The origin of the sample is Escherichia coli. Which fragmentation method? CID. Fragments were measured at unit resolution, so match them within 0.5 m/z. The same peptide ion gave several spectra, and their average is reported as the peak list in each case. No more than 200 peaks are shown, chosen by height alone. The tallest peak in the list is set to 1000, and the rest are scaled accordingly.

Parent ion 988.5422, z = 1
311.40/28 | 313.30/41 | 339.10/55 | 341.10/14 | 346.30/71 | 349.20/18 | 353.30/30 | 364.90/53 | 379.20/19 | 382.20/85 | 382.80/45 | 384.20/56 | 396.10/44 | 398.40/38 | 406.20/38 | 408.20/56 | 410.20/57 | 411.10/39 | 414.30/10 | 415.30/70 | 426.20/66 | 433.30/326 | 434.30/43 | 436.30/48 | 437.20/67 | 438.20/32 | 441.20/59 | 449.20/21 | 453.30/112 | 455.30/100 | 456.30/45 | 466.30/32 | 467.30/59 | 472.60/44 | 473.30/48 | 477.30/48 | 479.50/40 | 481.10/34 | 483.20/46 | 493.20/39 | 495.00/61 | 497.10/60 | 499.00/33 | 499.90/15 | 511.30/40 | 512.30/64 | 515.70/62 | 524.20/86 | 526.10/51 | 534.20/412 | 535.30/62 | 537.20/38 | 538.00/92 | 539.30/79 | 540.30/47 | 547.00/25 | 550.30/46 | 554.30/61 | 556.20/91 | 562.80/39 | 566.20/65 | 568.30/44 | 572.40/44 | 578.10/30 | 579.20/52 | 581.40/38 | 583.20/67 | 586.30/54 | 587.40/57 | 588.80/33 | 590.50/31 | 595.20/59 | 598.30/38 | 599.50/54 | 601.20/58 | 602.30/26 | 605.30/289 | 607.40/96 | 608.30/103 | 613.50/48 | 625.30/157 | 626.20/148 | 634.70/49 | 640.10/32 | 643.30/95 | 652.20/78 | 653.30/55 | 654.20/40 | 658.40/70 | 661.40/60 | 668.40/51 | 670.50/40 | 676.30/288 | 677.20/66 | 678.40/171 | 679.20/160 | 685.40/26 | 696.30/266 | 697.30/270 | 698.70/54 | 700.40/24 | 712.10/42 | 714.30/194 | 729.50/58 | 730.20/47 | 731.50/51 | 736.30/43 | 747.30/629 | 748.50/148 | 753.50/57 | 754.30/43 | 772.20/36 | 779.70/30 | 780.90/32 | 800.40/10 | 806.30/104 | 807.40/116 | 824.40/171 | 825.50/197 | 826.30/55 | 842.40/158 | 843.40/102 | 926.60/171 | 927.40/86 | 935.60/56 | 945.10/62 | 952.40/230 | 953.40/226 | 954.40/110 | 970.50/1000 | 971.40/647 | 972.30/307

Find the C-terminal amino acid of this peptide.
Lysine (K)

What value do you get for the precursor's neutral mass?
Computed: 987.535 Da. Method: (m/z − 1.00728) × 1.

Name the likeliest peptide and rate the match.
- LQAAATSAQK, probability 0.99

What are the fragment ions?
433.30	y4
534.20	y5 +T
605.30	y6 +A
676.30	y7 +A
747.30	y8 +A
455.30	b5
556.20	b6 +T
643.30	b7 +S
714.30	b8 +A
842.40	b9 +Q
625.30	b7-H2O
696.30	b8-H2O
824.40	b9-H2O
970.50	parent-H2O
434.30	y4 13C
535.30	y5 13C
677.20	y7 13C
843.40	b9 13C

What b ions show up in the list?
b5, b6, b7, b8 and b9.

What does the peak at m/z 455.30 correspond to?
The identity of the m/z 455.30 peak is b5: the first 5 residues (LQAAA), charge 1+.